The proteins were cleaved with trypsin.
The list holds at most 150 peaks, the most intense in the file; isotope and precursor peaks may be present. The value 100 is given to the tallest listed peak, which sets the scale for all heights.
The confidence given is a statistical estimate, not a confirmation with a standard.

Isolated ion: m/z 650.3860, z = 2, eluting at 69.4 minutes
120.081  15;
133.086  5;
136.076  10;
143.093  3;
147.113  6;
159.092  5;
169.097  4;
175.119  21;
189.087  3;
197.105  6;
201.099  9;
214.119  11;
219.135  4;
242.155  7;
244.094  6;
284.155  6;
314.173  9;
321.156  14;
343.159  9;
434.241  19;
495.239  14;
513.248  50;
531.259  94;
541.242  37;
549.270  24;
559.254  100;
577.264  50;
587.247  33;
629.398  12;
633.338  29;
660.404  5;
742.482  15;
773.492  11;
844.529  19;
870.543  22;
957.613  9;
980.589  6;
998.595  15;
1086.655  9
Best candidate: VNELALLITWK [0.90]
Modified residues: none; Precursor error: -1.8 ppm; Intensity explained: 14%; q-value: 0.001; Precursor neutral mass: 1298.757 Da; Order taken from the database: V1-N2, T9-W10
Marked peaks: y1 at 147.11, imm. W at 159.09, b2 at 214.12, b3 at 343.16, y3 at 434.24, y5 at 660.40, y6 at 773.49, y7 at 844.53, y8 at 957.61, y9 at 1086.66
Another precursor seems to contribute: TSLQQLIEVLR, 2+, precursor 650.38. Ions: y1 at 175.12, b2 at 189.09, y5 at 629.40, y6 at 742.48, y7 at 870.54, y8 at 998.60